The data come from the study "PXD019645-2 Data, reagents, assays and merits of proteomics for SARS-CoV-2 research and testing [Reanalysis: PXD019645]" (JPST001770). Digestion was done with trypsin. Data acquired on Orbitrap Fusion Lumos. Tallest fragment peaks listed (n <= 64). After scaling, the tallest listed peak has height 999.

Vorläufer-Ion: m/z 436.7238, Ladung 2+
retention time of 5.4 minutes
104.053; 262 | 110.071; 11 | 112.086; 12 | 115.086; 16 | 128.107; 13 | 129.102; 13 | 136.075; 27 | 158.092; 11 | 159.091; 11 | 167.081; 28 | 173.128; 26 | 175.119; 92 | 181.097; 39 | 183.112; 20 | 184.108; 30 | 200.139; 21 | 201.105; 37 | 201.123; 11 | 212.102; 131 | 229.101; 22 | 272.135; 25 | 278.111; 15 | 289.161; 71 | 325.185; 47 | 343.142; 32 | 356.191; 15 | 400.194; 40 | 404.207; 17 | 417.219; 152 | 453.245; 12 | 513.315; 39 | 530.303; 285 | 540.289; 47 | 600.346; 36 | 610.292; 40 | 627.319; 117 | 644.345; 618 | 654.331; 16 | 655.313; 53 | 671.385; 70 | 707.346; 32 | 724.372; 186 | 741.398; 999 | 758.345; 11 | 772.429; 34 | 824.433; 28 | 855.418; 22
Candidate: MPNLQNR (high)
Formula: C35H61N13O11S
Calculated mass: 871.4334 Da
Matched intensity: 82%
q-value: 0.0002
Assignments:
104.053; 262 <M immonium> | 110.071; 11 <?> | 112.086; 12 <R-NH3 immonium> | 115.086; 16 <?> | 128.107; 13 <?> | 129.102; 13 <?> | 136.075; 27 <?> | 158.092; 11 <y1-NH3> | 159.091; 11 <?> | 167.081; 28 <?> | 173.128; 26 <?> | 175.119; 92 <y1> | 181.097; 39 <?> | 183.112; 20 <?> | 184.108; 30 <int PN-CO> | 200.139; 21 <?> | 201.105; 37 <a2> | 201.123; 11 <?> | 212.102; 131 <int PN> | 229.101; 22 <b2> | 272.135; 25 <y2-NH3> | 278.111; 15 <?> | 289.161; 71 <y2> | 325.185; 47 <int PNL> | 343.142; 32 <b3> | 356.191; 15 <int NLQ> | 400.194; 40 <y3-NH3> | 404.207; 17 <?> | 417.219; 152 <y3> | 453.245; 12 <int PNLQ> | 513.315; 39 <?> | 530.303; 285 <y4> | 540.289; 47 <?> | 600.346; 36 <?> | 610.292; 40 <?> | 627.319; 117 <y5-NH3> | 644.345; 618 <y5> | 654.331; 16 <?> | 655.313; 53 <?> | 671.385; 70 <?> | 707.346; 32 <?> | 724.372; 186 <y6-NH3> | 741.398; 999 <y6> | 758.345; 11 <?> | 772.429; 34 <?> | 824.433; 28 <?> | 855.418; 22 <?>